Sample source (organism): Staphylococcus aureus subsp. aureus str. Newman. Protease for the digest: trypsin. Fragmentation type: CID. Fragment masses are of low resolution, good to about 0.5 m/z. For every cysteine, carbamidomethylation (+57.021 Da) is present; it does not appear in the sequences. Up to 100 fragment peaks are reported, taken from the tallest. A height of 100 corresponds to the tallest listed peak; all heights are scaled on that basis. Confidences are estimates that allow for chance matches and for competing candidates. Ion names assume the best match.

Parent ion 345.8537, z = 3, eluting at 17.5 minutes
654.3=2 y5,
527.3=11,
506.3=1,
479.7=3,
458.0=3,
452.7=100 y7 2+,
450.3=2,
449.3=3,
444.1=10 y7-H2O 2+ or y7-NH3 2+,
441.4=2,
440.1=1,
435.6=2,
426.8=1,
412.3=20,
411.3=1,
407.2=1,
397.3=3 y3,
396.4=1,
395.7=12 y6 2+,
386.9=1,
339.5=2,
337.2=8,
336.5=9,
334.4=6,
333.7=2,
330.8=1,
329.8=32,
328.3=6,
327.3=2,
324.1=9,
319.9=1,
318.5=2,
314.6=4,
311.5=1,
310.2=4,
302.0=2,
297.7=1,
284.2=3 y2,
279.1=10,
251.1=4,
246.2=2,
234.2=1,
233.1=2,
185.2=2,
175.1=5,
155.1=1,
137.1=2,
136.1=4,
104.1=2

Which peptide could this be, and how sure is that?
MNK[Label:13C(6)15N(2)]EQLEK[Label:13C(6)15N(2)]
Confidence: 95%
Close rivals: none close

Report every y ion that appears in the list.
y2, y3, y5, y6 and y7.

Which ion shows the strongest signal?
The peak at m/z 452.7 is the ion y7 2+, which here means the last 7 residues (NKEQLEK), charge 2+.

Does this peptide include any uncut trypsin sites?
There are none.